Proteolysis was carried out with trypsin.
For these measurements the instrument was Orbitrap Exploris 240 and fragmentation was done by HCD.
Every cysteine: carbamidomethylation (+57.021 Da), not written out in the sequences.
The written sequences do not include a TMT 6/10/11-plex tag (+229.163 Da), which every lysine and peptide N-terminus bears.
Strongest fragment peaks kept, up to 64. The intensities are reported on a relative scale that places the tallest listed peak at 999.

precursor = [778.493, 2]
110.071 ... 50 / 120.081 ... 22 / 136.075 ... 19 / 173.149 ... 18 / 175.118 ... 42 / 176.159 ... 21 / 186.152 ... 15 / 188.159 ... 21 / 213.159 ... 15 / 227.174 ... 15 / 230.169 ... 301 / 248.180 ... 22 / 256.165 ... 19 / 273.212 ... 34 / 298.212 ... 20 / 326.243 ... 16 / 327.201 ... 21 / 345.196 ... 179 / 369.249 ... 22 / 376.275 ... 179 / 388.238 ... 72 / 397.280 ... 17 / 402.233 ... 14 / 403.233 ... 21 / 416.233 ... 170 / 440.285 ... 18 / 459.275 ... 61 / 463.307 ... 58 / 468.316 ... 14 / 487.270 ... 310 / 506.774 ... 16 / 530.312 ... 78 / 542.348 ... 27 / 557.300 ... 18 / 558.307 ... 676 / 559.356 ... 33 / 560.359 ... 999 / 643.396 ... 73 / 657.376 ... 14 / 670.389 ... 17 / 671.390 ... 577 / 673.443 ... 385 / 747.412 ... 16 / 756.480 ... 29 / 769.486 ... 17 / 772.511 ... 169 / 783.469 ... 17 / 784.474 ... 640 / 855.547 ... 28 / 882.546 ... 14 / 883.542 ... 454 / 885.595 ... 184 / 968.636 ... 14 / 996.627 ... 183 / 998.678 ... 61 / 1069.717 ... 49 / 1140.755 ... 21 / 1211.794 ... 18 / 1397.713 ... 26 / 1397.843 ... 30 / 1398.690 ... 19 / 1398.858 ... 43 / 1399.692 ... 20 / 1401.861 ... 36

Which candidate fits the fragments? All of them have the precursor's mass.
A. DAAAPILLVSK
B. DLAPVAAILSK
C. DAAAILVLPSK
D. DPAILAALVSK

Choice C, DAAAILVLPSK.

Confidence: 99%
Peak assignments: 560.359 (y3) | 558.307 (b4) | 784.474 (b6) | 671.390 (b5) | 883.542 (b7) | 673.443 (y4) | 487.270 (b3) | 230.169 (cleaved tag) | 885.595 (y6) | 996.627 (b8) | 345.196 (b1) | 376.275 (y1) | 416.233 (b2) | 772.511 (y5) | 530.312 (a4) | 643.396 (a5) | 388.238 (a2) | 998.678 (y7) | 459.275 (a3) | 463.307 (y2) | 1069.717 (y8) | 756.480 (a6) | 855.547 (a7) | 542.348 (y3-18) | 369.249 (internal-AAIL) | 327.201 (internal-AAAI) | 1140.755 (y9) | 298.212 (internal-AIL) | 256.165 (internal-AAI) | 1211.794 (y10) | 397.280 (internal-AILV) | 769.486 (parent-18^2+) | 326.243 (internal-ILV) | 227.174 (internal-IL) | 213.159 (internal-LV) | 968.636 (a8)